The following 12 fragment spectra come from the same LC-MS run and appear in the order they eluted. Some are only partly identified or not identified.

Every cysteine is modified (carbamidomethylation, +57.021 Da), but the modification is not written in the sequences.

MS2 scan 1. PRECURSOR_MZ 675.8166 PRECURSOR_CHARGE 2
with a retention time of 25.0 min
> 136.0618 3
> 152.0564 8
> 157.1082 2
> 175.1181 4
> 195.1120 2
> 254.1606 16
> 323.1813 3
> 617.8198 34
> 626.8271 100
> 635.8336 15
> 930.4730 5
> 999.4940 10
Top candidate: RPS[Phospho]SNLNNNVR
Chance of being right: 85%
Close rivals: other, 15%
Molecular formula: C50H88N21O21P
From protein: G patch domain-containing protein 2 (GPATCH2, Q9NW75)
Annotation: 175.1181 (y1), 930.4730 (y8), 254.1606 (b2), 157.1082 (y1-H2O), 999.4940 (y9-H3PO4), 323.1813 (b3-H3PO4), 626.8271 (p-H3PO4++)

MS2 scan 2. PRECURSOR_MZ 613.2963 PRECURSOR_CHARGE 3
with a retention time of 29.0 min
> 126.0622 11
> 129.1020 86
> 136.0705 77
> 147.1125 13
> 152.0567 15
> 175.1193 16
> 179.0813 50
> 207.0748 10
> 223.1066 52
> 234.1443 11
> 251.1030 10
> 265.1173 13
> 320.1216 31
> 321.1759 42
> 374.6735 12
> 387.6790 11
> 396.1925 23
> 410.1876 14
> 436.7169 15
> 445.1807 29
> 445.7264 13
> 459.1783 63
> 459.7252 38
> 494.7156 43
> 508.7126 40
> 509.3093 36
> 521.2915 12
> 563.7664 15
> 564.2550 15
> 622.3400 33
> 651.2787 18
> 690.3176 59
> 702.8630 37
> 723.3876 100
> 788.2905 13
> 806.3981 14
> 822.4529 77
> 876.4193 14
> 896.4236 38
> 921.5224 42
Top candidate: KS[Phospho]DNHSPAVVTTTVSSK
Chance of being right: 50%
Close rivals: KSDNHS[Phospho]PAVVTTTVSSK, 45%
From protein: Ankyrin repeat domain-containing protein 17 (ANKRD17, O75179)
Annotation for the first candidate: 147.1125 (y1), 234.1443 (y2), 321.1759 (y3), 521.2915 (y5), 622.3400 (y6), 723.3876 (y7), 822.4529 (y8), 921.5224 (y9), 459.1783 (b8++), 508.7126 (b9++), 129.1020 (y1-H2O), 806.3981 (y16-H3PO4++), 564.2550 (b5-H3PO4), 651.2787 (b6-H3PO4), 374.6735 (b7-H3PO4++), 410.1876 (b8-H3PO4++), 459.7252 (b9-H3PO4++)

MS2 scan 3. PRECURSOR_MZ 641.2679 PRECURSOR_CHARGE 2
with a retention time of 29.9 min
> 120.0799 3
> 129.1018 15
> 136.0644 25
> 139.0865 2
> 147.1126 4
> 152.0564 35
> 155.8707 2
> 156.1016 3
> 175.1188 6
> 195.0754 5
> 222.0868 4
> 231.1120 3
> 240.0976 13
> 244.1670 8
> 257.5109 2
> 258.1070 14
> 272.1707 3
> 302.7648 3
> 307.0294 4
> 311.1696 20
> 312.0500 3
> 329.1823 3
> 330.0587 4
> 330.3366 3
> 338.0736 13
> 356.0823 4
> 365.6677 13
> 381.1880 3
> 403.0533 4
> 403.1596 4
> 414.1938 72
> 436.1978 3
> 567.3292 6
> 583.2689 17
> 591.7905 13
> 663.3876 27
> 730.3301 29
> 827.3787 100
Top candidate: SS[Phospho]TVPPSCNPR
Chance of being right: 40%
Close rivals: S[Phospho]STVPPSCNPR, 40%; SST[Phospho]VPPSCNPR, 15%
From protein: Isoform 2 of Diacylglycerol kinase zeta (DGKZ, Q13574-1)
Annotation for the first candidate: 175.1188 (y1), 272.1707 (y2), 730.3301 (y6), 365.6677 (y6++), 827.3787 (y7), 414.1938 (y7++), 356.0823 (b3), 258.1070 (b3-H3PO4), 338.0736 (b3-H2O)

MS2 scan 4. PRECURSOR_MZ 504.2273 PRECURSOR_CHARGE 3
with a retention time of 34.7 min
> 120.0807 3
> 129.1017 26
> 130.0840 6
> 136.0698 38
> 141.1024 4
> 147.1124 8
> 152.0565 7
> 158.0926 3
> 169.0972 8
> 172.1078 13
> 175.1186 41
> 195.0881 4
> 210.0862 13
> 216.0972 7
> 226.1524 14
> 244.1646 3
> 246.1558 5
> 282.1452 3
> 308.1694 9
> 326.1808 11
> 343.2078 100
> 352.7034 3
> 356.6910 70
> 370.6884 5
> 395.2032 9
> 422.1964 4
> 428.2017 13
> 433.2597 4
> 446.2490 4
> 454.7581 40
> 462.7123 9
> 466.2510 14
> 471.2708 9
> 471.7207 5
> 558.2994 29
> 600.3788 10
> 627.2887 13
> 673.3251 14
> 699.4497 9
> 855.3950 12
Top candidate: IGHSYS[Phospho]LDSQPAR
Chance of being right: 98%
Molecular formula: C61H96N19O24P
From protein: Caspase recruitment domain-containing protein 6 (CARD6, Q9BX69)
Annotation: 175.1186 (y1), 246.1558 (y2), 343.2078 (y3), 172.1078 (y3++), 471.2708 (y4), 558.2994 (y5), 673.3251 (y6), 308.1694 (b3), 395.2032 (b4), 158.0926 (y1-NH3), 326.1808 (y3-NH3), 627.2887 (b6-H3PO4), 370.6884 (b7-H3PO4++), 855.3950 (b8-H3PO4), 428.2017 (b8-H3PO4++), 471.7207 (b9-H3PO4++), 141.1024 (int PA-CO), 169.0972 (int PA), 195.0881 (int GH), 216.0972 (int SQ)

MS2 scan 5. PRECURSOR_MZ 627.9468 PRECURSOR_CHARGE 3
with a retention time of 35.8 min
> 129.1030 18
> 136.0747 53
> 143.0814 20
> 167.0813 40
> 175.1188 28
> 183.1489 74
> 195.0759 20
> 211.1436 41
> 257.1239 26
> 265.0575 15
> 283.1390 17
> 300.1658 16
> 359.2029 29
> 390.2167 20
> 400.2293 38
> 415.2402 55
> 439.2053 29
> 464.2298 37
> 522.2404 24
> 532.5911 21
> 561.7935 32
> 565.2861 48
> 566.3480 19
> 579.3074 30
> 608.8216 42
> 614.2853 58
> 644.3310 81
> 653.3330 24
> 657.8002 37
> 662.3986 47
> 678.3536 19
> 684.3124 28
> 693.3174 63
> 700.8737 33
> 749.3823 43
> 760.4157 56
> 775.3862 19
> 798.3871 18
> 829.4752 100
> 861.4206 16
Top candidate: STPLASPSPS[Phospho]PGRS[Phospho]PQR
Chance of being right: 90%
Close rivals: STPLASPS[Phospho]PSPGRS[Phospho]PQR, 5%
Molecular formula: C72H122N24O31P2
From protein: Protein ELYS (AHCTF1, Q8WYP5)
Annotation for the first candidate: 175.1188 (y1), 400.2293 (y3), 439.2053 (y7++), 390.2167 (y7-H3PO4++), 522.2404 (y9-H3PO4++), 614.2853 (y11-H3PO4++), 657.8002 (y12-H3PO4++), 693.3174 (y13-H3PO4++), 798.3871 (y15-H3PO4++)

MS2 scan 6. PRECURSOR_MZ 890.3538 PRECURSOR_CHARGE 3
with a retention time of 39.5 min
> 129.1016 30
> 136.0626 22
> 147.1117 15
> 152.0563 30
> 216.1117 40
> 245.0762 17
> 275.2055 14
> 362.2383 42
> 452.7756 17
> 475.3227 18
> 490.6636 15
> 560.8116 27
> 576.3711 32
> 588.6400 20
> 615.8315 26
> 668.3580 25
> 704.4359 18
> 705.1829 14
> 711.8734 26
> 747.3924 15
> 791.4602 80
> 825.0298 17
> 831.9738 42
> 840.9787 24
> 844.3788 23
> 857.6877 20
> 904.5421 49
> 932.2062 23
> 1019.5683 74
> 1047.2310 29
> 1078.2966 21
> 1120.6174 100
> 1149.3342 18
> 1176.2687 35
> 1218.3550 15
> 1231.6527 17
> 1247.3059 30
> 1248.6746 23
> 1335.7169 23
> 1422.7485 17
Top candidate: DSHS[Phospho]S[Phospho]EEDEASSQTDLSQTISKK
Chance of being right: 40%
Close rivals: DS[Phospho]HSS[Phospho]EEDEASSQTDLSQTISKK, 30%; DS[Phospho]HS[Phospho]SEEDEASSQTDLSQTISKK, 25%
From protein: Torsin-1A-interacting protein 1 (TOR1AIP1, Q5JTV8)
Annotation for the first candidate: 147.1117 (y1), 275.2055 (y2), 362.2383 (y3), 475.3227 (y4), 576.3711 (y5), 791.4602 (y7), 904.5421 (y8), 452.7756 (y8++), 1019.5683 (y9), 1120.6174 (y10), 560.8116 (y10++), 1248.6746 (y11), 1335.7169 (y12), 668.3580 (y12++), 1422.7485 (y13), 711.8734 (y13++), 747.3924 (y14++), 932.2062 (b7), 1047.2310 (b8), 1176.2687 (b9), 588.6400 (b9++), 1247.3059 (b10), 129.1016 (y1-H2O), 1231.6527 (y11-NH3), 615.8315 (y11-H2O++), 705.1829 (b6-H3PO4), 1078.2966 (b9-H3PO4), 1149.3342 (b10-H3PO4), 857.6877 (p-H3PO4+++), 245.0762 (int ED)

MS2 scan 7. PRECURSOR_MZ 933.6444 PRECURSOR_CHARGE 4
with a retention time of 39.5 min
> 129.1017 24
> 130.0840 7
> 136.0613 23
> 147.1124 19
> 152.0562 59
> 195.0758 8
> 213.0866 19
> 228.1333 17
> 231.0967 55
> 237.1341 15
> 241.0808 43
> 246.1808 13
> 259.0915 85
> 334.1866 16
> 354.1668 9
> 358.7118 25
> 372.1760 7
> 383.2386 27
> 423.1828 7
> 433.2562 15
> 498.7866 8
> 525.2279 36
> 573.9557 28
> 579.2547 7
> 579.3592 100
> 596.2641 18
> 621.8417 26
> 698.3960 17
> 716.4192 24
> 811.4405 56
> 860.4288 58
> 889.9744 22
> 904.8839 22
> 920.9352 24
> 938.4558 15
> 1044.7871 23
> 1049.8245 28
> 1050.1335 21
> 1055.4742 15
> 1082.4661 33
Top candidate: EELNGAMEHTNSNESDSS[Phospho]PGRS[Phospho]PMQAVHPVHVK
Chance of being right: 75%
Close rivals: EELNGAMEHTNSNESDS[Phospho]SPGRS[Phospho]PMQAVHPVHVK, 10%; other, 15%
From protein: Forkhead box protein P1 (FOXP1, Q9H334)
Annotation for the first candidate: 147.1124 (y1), 246.1808 (y2), 383.2386 (y3), 579.3592 (y5), 716.4192 (y6), 358.7118 (y6++), 621.8417 (y11++), 860.4288 (y15++), 573.9557 (y15+++), 259.0915 (b2), 372.1760 (b3), 129.1017 (y1-H2O), 130.0840 (y1-NH3), 811.4405 (y15-H3PO4++), 938.4558 (y17-H3PO4++), 241.0808 (b2-H2O), 354.1668 (b3-H2O), 525.2279 (b5-H2O), 596.2641 (b6-H2O), 231.0967 (a2), 228.1333 (int LN), 237.1341 (int VH), 334.1866 (int VHP), 433.2562 (int VHPV)

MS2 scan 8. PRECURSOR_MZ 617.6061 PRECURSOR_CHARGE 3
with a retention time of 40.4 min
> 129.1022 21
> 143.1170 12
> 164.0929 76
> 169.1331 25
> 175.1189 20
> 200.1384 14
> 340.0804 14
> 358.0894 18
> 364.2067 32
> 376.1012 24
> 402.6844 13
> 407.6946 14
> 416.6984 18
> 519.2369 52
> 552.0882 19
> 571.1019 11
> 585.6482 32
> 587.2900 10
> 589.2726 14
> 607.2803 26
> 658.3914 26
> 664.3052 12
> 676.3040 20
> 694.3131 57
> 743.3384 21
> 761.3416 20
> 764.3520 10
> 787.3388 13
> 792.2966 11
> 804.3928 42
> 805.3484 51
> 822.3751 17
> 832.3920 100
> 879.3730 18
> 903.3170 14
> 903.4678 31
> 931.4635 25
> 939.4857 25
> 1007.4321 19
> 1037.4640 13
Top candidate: GRFPESSAVQSSS[Phospho]FER
Chance of being right: 50%
Close rivals: GRFPESSAVQSS[Phospho]SFER, 40%
From protein: SAFB-like transcription modulator (SLTM, Q9NWH9)
Annotation for the first candidate: 175.1189 (y1), 792.2966 (y6), 587.2900 (b5), 832.3920 (b8), 416.6984 (b8++), 931.4635 (b9), 607.2803 (y5-H3PO4), 694.3131 (y6-H3PO4), 822.3751 (y7-H3PO4), 903.3170 (y7-NH3), 743.3384 (b7-H2O), 407.6946 (b8-H2O++), 804.3928 (a8), 903.4678 (a9)

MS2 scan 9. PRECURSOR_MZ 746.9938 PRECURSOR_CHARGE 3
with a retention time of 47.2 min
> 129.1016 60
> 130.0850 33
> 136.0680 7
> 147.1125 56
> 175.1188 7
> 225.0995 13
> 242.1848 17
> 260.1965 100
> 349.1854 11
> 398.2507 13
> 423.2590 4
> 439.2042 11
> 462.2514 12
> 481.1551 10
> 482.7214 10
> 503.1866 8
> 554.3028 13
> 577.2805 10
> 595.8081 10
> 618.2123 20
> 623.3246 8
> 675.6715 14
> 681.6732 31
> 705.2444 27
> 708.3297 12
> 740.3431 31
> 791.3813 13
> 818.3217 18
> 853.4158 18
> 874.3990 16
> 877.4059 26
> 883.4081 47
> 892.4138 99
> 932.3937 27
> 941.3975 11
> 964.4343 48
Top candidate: IQRSS[Phospho]S[Phospho]TELLSHYDSDIK
Chance of being right: 30%
Close rivals: IQRS[Phospho]SS[Phospho]TELLSHYDSDIK, 20%; IQRSS[Phospho]ST[Phospho]ELLSHYDSDIK, 20%; IQRS[Phospho]SST[Phospho]ELLSHYDSDIK, 15%; other, 15%
From protein: Rho GTPase-activating protein 15 (ARHGAP15, Q53QZ3)
Annotation for the first candidate: 147.1125 (y1), 260.1965 (y2), 462.2514 (y4), 577.2805 (y5), 740.3431 (y6), 877.4059 (y7), 439.2042 (y7++), 964.4343 (y8), 482.7214 (y8++), 595.8081 (y10++), 398.2507 (b3), 129.1016 (y1-H2O), 130.0850 (y1-NH3), 242.1848 (y2-H2O), 554.3028 (b5-H3PO4), 941.3975 (b16-H3PO4++), 225.0995 (int SH), 481.1551 (int YDSD), 503.1866 (int SHYD)

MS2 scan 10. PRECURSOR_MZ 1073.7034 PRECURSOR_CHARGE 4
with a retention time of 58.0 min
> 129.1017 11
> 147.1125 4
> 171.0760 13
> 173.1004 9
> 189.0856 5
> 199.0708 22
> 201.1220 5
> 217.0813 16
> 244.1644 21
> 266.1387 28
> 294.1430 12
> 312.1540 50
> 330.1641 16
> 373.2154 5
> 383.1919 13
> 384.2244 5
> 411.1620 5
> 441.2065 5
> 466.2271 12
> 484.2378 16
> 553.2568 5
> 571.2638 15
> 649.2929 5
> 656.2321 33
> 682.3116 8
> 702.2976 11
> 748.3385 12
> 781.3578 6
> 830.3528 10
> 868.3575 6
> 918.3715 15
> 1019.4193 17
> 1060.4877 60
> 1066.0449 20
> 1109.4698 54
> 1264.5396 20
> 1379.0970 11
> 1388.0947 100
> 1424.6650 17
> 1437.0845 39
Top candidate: ESLATSEMSAFHQPGPCEDPSCLTHGDYYDNLSLAS[Phospho]PK
Chance of being right: 90%
Molecular formula: C179H268N47O68PS3
From protein: LIM domain-containing protein 1 (LIMD1, Q9UGP4)
Annotation: 147.1125 (y1), 244.1644 (y2), 411.1620 (y3), 682.3116 (y6), 830.3528 (y14++), 1109.4698 (y19++), 1437.0845 (y25++), 217.0813 (b2), 330.1641 (b3), 129.1017 (y1-H2O), 384.2244 (y4-H3PO4), 1424.6650 (y13-H3PO4), 781.3578 (y14-H3PO4++), 1060.4877 (y19-H3PO4++), 1388.0947 (y25-H3PO4++), 199.0708 (b2-H2O), 312.1540 (b3-H2O), 383.1919 (b4-H2O), 484.2378 (b5-H2O), 571.2638 (b6-H2O), 189.0856 (a2), 201.1220 (int SL), 656.2321 (int PGPCED)

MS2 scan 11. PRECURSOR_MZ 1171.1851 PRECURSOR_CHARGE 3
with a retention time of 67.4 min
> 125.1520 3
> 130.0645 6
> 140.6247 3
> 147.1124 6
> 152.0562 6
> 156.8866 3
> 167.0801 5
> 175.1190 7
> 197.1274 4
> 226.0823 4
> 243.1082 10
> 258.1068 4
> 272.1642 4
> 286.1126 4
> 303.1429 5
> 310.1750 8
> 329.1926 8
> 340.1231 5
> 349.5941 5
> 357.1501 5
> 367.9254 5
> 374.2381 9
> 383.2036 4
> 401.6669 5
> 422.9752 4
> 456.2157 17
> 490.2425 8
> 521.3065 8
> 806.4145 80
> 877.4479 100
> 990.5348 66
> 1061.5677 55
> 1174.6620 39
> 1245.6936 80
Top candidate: YRTS[Phospho]GS[Phospho]DEEQEGAGAINQNVALAIAGNNFNLK
Chance of being right: 45%
Close rivals: YRT[Phospho]SGS[Phospho]DEEQEGAGAINQNVALAIAGNNFNLK, 20%; YRT[Phospho]S[Phospho]GSDEEQEGAGAINQNVALAIAGNNFNLK, 10%; Y[Phospho]RTSGS[Phospho]DEEQEGAGAINQNVALAIAGNNFNLK, 5%; other, 20%
Annotation for the first candidate: 147.1124 (y1), 374.2381 (y3), 521.3065 (y4), 806.4145 (y7), 877.4479 (y8), 990.5348 (y9), 1061.5677 (y10), 1174.6620 (y11), 1245.6936 (y12), 303.1429 (b2-NH3), 490.2425 (b4-H3PO4), 243.1082 (int NQ), 258.1068 (int EQ), 286.1126 (int GNN), 357.1501 (int NQN), 456.2157 (int NQNV)

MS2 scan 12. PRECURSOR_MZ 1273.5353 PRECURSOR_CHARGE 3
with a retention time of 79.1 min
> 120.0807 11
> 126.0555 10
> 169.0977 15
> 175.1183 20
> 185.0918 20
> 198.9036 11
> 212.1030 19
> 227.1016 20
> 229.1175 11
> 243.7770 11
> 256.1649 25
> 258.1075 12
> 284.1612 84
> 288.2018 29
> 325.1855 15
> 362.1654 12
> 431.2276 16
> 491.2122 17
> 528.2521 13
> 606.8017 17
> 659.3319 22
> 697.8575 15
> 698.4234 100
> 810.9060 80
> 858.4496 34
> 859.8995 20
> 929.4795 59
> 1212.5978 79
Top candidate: [Acetyl]-AAVFDLDLETEEGS[Phospho]EGEGEPELS[Phospho]PADACPLAELR
Chance of being right: 50%
Close rivals: [Acetyl]-AAVFDLDLET[Phospho]EEGSEGEGEPELS[Phospho]PADACPLAELR, 40%
From protein: Ribosomal protein S6 kinase beta-2 (RPS6KB2, Q9UBS0)
Annotation for the first candidate: 175.1183 (y1), 288.2018 (y2), 698.4234 (y6), 858.4496 (y7), 929.4795 (y8), 1212.5978 (y11), 606.8017 (y11++), 859.8995 (y15++), 185.0918 (b2), 284.1612 (b3), 431.2276 (b4), 659.3319 (b6), 697.8575 (y13-H3PO4++), 810.9060 (y15-H3PO4++), 528.2521 (b5-H2O), 256.1649 (a3), 169.0977 (int PA), 227.1016 (int EP), 229.1175 (int DL), 258.1075 (int ADA), 491.2122 (int FDLD), 120.0807 (immonium F)

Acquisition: The biological source of the sample is Homo sapiens. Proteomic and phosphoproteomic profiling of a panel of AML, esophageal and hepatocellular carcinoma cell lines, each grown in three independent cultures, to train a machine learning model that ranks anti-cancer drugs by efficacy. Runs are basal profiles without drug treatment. Sample conditions: material: cancer cell line. The peptides come from proteins digested with trypsin. The instrument in this experiment was Q Exactive Plus.